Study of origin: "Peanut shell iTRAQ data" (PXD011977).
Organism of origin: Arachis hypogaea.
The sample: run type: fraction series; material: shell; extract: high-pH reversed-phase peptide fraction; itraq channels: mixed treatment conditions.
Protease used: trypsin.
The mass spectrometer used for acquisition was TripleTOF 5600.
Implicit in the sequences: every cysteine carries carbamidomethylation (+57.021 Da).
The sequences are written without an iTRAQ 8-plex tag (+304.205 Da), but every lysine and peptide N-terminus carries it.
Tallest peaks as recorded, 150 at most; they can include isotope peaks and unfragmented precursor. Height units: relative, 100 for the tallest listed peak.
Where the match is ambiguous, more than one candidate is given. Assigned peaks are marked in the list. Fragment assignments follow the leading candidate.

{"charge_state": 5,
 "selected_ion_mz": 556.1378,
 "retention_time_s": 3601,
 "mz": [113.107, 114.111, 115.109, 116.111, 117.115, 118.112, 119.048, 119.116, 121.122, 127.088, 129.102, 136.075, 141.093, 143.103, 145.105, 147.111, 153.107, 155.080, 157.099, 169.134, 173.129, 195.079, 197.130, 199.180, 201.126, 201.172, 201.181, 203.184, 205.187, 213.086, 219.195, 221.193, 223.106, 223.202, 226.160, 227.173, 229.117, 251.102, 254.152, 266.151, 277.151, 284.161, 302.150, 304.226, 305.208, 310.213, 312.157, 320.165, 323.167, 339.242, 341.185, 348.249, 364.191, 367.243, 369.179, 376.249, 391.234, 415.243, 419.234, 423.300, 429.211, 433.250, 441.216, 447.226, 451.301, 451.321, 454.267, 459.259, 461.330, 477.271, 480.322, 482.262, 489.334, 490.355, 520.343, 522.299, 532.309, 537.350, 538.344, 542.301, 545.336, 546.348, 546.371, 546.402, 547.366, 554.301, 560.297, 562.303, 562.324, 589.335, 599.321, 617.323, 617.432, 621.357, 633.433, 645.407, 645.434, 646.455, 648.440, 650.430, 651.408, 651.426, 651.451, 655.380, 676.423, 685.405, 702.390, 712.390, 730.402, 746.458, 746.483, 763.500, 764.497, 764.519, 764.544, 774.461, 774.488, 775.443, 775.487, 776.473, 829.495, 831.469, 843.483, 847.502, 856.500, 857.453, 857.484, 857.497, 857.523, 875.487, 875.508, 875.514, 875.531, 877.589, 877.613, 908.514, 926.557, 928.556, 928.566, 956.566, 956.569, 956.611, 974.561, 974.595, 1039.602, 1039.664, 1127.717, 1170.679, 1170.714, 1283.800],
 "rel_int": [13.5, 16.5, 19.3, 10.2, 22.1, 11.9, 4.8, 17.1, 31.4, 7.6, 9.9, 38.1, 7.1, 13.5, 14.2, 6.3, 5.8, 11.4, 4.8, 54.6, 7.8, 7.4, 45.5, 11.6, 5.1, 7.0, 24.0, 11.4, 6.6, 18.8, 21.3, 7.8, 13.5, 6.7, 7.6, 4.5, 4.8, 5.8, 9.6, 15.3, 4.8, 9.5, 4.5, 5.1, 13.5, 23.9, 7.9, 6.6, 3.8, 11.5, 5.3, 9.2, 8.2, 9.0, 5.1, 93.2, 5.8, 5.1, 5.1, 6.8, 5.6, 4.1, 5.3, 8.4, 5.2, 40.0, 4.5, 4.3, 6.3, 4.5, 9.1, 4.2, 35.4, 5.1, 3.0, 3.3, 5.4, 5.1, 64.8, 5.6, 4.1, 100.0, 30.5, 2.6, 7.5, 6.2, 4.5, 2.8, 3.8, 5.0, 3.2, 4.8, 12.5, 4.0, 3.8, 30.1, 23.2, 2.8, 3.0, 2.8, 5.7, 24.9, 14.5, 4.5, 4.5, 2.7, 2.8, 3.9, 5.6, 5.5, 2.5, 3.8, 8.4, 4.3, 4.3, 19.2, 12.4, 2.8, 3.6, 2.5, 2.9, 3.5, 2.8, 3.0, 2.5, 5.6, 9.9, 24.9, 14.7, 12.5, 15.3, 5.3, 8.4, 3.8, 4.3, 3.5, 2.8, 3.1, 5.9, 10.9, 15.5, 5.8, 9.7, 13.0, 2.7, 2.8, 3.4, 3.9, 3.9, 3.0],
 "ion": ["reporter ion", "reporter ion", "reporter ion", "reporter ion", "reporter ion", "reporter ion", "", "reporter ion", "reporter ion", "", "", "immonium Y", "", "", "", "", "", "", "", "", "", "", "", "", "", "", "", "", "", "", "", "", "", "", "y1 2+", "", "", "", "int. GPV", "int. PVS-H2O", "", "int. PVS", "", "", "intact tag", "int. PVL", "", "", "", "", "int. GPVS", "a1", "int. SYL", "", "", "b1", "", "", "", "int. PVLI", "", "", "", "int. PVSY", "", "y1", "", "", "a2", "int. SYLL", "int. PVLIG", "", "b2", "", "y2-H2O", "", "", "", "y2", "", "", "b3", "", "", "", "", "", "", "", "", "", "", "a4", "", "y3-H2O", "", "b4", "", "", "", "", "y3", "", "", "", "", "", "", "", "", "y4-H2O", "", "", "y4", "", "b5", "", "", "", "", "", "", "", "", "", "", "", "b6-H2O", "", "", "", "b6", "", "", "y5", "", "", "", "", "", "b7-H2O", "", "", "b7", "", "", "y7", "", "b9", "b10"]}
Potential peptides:
1) ALGVETVPVLIGPVSYLLLSK (99%)
Calculated monoisotopic mass: 2775.6975 Da
Error: -16.1 ppm
Bonds covered: 15 of 20
Observed mass: 2775.653 Da
Order not shown by the fragments: P8-V9, I11-V14, S15-Y16